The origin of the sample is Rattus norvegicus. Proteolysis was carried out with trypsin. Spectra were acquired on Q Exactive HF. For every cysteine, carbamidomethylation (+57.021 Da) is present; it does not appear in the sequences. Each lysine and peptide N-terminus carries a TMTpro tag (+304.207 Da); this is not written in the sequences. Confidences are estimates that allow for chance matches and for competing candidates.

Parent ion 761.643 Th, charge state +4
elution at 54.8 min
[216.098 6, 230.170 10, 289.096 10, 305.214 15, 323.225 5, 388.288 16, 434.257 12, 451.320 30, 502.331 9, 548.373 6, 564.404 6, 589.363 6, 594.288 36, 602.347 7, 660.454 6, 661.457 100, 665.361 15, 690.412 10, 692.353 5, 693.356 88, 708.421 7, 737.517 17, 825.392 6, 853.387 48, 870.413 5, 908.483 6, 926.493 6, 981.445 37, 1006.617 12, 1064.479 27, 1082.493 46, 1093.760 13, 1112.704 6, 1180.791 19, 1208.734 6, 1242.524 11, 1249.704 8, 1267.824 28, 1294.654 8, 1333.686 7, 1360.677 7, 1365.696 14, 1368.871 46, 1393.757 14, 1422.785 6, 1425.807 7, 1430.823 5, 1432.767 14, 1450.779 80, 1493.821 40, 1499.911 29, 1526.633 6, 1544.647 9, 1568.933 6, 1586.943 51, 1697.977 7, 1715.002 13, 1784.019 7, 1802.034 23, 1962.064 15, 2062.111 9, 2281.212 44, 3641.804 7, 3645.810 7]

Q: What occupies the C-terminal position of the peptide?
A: K (lysine).

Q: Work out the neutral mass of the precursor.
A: From (m/z − 1.00728) × 4 we get 3042.543 Da.

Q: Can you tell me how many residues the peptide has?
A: 18 residues in total.

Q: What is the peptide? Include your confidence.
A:
* ECVCQTCSQSMTSSKPIK: 0.99

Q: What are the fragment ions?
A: 451.320 = y1 | 564.404 = y2 | 661.457 = y3 | 1093.760 = y4 | 1180.791 = y5 | 1267.824 = y6 | 1368.871 = y7 | 1499.911 = y8 | 1586.943 = y9 | 1715.002 = y10 | 1802.034 = y11 | 1962.064 = y12 | 434.257 = b1 | 594.288 = b2 | 693.356 = b3 | 853.387 = b4 | 981.445 = b5 | 1082.493 = b6 | 1242.524 = b7 | 1544.647 = b10 | 1568.933 = y9-H2O | 1697.977 = y10-NH3 | 1784.019 = y11-H2O | 1064.479 = b6-H2O | 1526.633 = b10-H2O | 665.361 = a3 | 825.392 = a4 | 216.098 = internal SQ | 289.096 = internal CQ | 708.421 = internal TSSK | 305.214 = tag ion

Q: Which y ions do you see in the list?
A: y1, y2, y3, y4, y5, y6, y7, y8, y9, y10, y11 and y12.

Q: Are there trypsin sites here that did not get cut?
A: None were missed.

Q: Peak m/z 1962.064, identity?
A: m/z 1962.064 is assigned as y12, that is, the last 12 residues (CSQSMTSSKPIK), charge 1+.